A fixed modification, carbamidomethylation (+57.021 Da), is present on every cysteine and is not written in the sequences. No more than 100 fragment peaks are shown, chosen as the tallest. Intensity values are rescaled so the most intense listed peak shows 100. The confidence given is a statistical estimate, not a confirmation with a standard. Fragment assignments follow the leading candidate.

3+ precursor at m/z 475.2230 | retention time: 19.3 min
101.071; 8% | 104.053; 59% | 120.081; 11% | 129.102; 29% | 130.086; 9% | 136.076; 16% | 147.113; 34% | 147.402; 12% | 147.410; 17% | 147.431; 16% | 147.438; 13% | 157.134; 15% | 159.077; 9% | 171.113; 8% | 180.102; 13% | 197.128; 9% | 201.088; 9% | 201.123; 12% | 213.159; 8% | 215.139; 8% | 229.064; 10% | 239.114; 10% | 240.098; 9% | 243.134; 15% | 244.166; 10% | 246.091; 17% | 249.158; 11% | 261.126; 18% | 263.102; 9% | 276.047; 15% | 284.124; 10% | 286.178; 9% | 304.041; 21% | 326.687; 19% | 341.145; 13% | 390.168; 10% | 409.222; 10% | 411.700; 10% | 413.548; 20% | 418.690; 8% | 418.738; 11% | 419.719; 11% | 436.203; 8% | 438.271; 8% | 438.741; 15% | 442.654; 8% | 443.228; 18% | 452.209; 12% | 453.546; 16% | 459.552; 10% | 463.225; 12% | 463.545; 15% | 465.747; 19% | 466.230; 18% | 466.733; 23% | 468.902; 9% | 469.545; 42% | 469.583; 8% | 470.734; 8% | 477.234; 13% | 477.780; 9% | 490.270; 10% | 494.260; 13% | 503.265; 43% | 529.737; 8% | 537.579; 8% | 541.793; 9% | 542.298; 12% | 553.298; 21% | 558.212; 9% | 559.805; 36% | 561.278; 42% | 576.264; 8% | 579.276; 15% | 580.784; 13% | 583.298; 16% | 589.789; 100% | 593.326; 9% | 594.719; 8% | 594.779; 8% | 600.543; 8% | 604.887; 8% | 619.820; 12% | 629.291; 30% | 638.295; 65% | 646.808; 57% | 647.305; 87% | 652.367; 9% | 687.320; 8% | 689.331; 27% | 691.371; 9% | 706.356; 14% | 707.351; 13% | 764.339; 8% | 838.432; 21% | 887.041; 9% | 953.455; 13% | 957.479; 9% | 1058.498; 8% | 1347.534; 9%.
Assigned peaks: {"147.113": "y1 +K", "438.271": "y3 +YK", "553.298": "y4 +D", "652.367": "y5 +V", "326.687": "y5^2", "838.432": "y7 +GE", "419.719": "y7^2", "953.455": "y8 +D", "477.234": "y8^2", "561.278": "y10^2 +PA", "589.789": "y11^2 +G", "646.808": "y12^2 +N", "246.091": "b2 +MN", "129.102": "y1-18", "130.086": "y1-17", "580.784": "y11-18^2", "638.295": "y12-17^2", "229.064": "b2-17", "469.545": "prec-17^3", "284.124": "int. PAD", "341.145": "int. GPAD", "104.053": "immonium M", "136.076": "immonium Y", "647.305": "y12^2 13C"}
Leading candidate: MNGPADGEVDYKK [99%]
Chemical formula: C60H94N16O22S
Error: +1.6 ppm
Share of listed intensity explained: 43%
Backbone bonds with an ion: 9 of 12
Measured neutral mass: 1422.647 Da

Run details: Experimental condition: run type: standard. For these spectra the fragmentation method was HCD. Material: synthetic peptides.